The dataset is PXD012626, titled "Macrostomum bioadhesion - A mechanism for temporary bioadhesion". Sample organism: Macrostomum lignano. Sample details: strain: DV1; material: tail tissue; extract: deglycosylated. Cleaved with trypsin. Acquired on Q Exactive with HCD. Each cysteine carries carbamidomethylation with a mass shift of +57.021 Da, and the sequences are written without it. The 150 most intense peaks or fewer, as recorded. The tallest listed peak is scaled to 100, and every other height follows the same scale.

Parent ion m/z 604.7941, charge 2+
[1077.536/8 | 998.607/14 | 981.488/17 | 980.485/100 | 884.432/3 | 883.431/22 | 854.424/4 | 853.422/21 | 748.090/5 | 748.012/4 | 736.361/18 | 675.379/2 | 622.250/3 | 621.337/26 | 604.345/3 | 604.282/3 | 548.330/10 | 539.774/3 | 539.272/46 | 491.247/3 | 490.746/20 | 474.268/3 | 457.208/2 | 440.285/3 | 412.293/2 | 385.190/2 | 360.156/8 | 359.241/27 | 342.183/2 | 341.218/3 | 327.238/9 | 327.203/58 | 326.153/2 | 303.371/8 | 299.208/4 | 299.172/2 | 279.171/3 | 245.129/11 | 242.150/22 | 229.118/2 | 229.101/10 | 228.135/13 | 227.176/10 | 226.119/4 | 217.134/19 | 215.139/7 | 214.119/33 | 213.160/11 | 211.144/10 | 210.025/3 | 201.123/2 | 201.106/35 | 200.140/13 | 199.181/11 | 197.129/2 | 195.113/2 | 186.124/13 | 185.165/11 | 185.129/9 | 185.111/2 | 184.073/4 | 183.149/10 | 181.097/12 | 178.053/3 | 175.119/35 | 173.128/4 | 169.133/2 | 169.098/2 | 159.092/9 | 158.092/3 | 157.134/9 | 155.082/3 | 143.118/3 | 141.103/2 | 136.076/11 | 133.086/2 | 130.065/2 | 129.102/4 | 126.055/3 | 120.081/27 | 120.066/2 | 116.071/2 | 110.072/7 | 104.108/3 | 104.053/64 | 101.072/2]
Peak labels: 175.119 -> y1 | 359.241 -> y3 | 474.268 -> y4 | 621.337 -> y5 | 736.361 -> y6 | 883.431 -> y7 | 980.485 -> y8 | 490.746 -> y8(2+) | 1077.536 -> y9 | 539.272 -> y9(2+) | 229.101 -> b2 | 326.153 -> b3 | 158.092 -> y1-NH3 | 201.106 -> a2 | 157.134 -> AL-CO internal | 185.129 -> AL internal | 195.113 -> PP internal | 217.134 -> PF-CO internal | 245.129 -> PF internal | 342.183 -> PPF internal | 360.156 -> PFD internal | 457.208 -> PPFD internal | 622.250 -> PFDFD internal | 104.053 -> imm M | 120.081 -> imm F | 491.247 -> y8(2+)+i | 539.774 -> y9(2+)+i | 884.432 -> y7+i | 981.488 -> y8+i
Best hit: MPPFDFDALR [confident]
Molecular formula: C56H81N13O15S; Theoretical neutral mass: 1207.5696 Da; Precursor mass error: +3.4 ppm; Matched intensity: 56%; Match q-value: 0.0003; Stretches of unproven order: A8-L9